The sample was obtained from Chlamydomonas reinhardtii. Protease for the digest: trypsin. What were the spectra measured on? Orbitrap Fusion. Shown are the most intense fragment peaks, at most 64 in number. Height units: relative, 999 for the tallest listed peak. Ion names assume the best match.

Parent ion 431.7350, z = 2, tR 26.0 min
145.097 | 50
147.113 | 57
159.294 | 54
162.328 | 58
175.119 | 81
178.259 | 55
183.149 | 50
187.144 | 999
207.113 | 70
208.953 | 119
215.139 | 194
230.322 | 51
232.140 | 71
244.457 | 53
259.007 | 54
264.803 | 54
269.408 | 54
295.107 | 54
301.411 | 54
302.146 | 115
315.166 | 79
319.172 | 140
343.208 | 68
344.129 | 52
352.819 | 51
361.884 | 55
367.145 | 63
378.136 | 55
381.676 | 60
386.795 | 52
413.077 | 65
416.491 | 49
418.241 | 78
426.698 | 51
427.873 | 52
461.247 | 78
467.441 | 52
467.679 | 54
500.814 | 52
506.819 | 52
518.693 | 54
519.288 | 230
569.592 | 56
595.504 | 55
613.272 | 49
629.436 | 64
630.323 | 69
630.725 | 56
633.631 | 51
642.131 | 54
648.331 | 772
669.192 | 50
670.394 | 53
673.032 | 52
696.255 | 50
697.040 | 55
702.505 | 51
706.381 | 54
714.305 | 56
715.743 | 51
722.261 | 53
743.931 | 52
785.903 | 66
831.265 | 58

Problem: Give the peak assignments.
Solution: y1 +R at 175.12, y2 +G at 232.14, y3 +S at 319.17, y4 +V at 418.24, y5 +T at 519.29, y6 +E at 648.33, b2 +TL at 215.14, y3-NH3 at 302.15, y6-H2O at 630.32, a2 at 187.14

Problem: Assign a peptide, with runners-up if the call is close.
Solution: TLETVSGR
P(correct): 0.99
Close rivals: none close

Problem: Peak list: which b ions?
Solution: b2.